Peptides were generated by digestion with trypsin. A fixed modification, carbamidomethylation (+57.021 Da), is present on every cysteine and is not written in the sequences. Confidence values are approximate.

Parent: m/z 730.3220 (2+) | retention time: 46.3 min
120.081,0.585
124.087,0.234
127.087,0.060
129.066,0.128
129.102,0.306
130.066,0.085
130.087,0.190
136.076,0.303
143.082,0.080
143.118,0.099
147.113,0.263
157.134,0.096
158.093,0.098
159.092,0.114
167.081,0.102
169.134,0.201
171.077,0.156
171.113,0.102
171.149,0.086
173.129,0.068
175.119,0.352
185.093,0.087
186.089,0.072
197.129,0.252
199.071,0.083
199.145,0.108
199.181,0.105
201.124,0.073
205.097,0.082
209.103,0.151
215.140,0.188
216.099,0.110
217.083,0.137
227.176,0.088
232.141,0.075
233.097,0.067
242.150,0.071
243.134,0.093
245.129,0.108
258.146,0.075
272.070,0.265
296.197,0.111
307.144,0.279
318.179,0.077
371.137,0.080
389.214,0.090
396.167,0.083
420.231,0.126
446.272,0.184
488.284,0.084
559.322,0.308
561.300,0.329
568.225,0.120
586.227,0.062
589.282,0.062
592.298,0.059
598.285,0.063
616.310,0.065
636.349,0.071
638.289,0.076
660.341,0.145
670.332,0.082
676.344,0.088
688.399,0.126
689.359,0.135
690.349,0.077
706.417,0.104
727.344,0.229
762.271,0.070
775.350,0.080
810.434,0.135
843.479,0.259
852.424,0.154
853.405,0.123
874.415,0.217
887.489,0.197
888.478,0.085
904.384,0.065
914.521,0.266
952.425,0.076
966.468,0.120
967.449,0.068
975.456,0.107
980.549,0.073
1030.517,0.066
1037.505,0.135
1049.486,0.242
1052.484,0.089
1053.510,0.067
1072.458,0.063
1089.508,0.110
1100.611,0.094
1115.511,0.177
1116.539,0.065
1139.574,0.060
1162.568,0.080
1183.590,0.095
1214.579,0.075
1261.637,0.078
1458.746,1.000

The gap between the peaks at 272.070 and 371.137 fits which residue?
The gap equals 99.067 and corresponds to valine (V), which has a residue mass of 99.068.

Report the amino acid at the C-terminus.
Lysine, symbol K.

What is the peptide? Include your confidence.
(-17.03)-QCVNTFGSYICK - 99%

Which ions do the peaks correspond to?
120.081 F immonium
129.102 y1-H2O
136.076 Y immonium
307.144 y2
272.070 b2
147.113 y1
727.344 y6
874.415 y7
130.087 y1-NH3
420.231 y3
568.225 b5-H2O
1089.508 y9
975.456 y8
670.332 y5
371.137 b3
1072.458 y9-NH3
586.227 b5

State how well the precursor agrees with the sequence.
Calculated m/z 730.3209 implies an error of +1.6 ppm.